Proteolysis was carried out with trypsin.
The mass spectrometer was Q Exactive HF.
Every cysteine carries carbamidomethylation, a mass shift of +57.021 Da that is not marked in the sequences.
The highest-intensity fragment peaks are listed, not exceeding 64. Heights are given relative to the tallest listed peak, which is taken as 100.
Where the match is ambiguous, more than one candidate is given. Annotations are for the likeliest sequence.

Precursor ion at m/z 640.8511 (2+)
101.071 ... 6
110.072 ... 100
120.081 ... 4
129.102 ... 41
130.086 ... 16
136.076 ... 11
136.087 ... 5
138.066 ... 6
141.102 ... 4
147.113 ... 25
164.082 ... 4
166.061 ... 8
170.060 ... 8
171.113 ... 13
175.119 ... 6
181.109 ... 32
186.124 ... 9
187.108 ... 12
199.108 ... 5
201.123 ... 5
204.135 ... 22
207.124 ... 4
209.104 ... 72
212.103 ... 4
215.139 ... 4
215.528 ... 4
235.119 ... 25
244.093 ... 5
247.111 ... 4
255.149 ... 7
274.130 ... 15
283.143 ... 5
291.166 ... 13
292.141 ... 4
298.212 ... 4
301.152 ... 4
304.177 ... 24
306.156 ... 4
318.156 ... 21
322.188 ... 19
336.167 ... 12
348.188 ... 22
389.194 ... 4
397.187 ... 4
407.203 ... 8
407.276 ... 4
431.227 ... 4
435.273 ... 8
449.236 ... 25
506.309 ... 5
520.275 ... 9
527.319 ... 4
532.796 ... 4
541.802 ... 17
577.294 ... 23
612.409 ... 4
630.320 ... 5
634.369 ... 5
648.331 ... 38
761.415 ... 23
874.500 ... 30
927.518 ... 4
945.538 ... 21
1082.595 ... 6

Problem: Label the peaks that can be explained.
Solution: {"110.072": "H immonium", "129.102": "y1-H2O", "130.086": "y1-NH3", "147.113": "y1", "171.113": "a2", "181.109": "int. HA-CO", "186.124": "y2-H2O", "187.108": "y2-NH3", "199.108": "b2", "204.135": "y2", "207.124": "int. PH-CO", "209.104": "int. HA", "235.119": "int. PH", "291.166": "y3", "298.212": "int. ALI", "301.152": "int. AGAT", "306.156": "int. PHA", "318.156": "b3-H2O", "322.188": "int. HAL", "336.167": "b3", "348.188": "y4", "389.194": "b4-H2O", "407.203": "b4", "431.227": "y5-H2O", "435.273": "int. HALI", "449.236": "y5", "520.275": "y6", "532.796": "y12-H2O++", "541.802": "y12++", "577.294": "y7", "630.320": "y8-H2O", "648.331": "y8", "761.415": "y9", "874.500": "y10", "927.518": "y11-H2O", "945.538": "y11", "1082.595": "y12"}

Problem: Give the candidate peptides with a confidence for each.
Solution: TPHALIAGATGSGK
Match probability: 99%

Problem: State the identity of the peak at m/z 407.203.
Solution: That's b4 at m/z 407.203, in other words the first 4 residues (TPHA), charge 1+.

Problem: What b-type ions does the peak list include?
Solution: b2, b3 and b4.